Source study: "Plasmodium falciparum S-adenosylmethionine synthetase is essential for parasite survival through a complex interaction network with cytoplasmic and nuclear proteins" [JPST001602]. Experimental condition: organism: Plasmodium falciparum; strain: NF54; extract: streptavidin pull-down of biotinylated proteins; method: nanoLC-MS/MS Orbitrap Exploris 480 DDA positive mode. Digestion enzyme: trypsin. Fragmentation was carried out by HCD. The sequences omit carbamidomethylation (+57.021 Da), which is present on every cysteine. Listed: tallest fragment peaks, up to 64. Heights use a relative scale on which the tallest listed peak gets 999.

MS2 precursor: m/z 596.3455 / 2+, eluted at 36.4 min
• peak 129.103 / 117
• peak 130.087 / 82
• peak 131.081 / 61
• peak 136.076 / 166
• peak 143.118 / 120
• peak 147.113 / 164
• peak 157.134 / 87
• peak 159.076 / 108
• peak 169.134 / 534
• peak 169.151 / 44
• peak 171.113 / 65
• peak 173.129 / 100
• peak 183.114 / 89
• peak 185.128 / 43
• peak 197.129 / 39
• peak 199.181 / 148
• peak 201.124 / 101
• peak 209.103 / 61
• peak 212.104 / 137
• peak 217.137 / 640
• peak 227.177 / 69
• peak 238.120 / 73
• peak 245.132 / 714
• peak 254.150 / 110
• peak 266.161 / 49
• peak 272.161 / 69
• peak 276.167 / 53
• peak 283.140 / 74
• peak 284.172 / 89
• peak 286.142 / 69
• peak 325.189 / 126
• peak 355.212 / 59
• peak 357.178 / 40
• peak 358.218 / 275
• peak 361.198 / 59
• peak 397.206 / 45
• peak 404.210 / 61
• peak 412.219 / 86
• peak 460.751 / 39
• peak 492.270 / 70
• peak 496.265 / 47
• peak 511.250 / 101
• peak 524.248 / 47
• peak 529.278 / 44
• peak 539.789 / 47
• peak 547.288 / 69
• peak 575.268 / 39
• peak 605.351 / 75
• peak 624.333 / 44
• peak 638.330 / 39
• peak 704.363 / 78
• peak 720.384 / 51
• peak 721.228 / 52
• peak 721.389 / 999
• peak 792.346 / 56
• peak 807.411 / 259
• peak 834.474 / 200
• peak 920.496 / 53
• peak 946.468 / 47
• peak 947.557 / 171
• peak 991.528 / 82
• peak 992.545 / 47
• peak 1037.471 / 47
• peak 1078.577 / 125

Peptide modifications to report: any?
No, none.

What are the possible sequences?
1) LMLIPLNSYK, probability 0.99

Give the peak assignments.
  147.11 y1
  397.21 y3
  511.25 y4
  624.33 y5
  721.39 y6
  361.20 y6++
  834.47 y7
  947.56 y8
  245.13 b2
  358.22 b3
  129.10 y1-H2O
  130.09 y1-NH3
  704.36 y6-NH3
  217.14 a2
  199.18 int. LI-CO
  227.18 int. LI
  325.19 int. PLN
  412.22 int. PLNS
  136.08 Imm-Y

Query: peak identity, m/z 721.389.
At m/z 721.389 the ion is y6, which denotes the last 6 residues (PLNSYK), charge 1+.

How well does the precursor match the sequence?
The m/z calculates to 596.3439, so the error is +2.6 ppm.

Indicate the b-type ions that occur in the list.
b2 and b3.

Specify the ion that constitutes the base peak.
The peak at m/z 721.389 is y6: the last 6 residues (PLNSYK), charge 1+.